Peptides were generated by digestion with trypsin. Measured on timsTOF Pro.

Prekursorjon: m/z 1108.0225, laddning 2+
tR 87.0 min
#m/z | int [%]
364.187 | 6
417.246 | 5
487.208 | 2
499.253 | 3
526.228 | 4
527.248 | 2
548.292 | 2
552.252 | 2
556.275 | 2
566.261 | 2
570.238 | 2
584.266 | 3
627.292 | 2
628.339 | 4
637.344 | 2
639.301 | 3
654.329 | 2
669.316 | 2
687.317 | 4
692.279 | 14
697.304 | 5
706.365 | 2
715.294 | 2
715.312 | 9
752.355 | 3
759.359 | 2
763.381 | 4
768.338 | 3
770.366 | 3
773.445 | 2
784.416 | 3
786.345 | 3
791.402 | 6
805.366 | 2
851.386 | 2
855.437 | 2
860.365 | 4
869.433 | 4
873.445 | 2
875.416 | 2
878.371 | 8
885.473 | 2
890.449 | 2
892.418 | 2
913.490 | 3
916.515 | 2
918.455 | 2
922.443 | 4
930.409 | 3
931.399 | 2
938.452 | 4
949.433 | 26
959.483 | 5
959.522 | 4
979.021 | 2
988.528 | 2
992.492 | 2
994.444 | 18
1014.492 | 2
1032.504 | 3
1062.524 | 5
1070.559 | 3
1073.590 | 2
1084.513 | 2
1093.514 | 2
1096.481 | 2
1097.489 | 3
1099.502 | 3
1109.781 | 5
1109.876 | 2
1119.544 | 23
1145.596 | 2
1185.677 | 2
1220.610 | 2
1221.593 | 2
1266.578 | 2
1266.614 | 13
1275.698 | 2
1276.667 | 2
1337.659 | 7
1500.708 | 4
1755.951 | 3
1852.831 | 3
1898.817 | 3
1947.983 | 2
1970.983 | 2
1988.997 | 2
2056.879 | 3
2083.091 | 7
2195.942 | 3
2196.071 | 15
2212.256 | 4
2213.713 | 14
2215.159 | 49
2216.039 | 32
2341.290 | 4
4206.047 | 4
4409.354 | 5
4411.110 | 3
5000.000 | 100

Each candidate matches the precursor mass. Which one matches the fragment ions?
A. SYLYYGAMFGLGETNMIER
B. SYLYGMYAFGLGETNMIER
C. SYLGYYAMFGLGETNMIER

Answer: B, SYLYGMYAFGLGETNMIER. b and y ions matched: 12 for A, 18 for B and 12 for C.

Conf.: high, 99%
Fragment matches: b3 at 364.187, y3 at 417.246, a4 at 499.253, b4 at 527.248, y4 at 548.292, a5 at 556.275, b5-H2O at 566.261, b5 at 584.266, y12++ at 669.316, a6 at 687.317, b6-H2O at 697.304, b6 at 715.312, y6 at 763.381, b7-H2O at 860.365, b7 at 878.371, y7 at 892.418, b8-H2O at 931.399, y8 at 949.433, y9 at 1062.524, b9 at 1096.481, b9 isotope at 1097.489, prec-NH3++ at 1099.502, y10 at 1119.544, b11 at 1266.578, y11 at 1266.614, y12 at 1337.659, y13 at 1500.708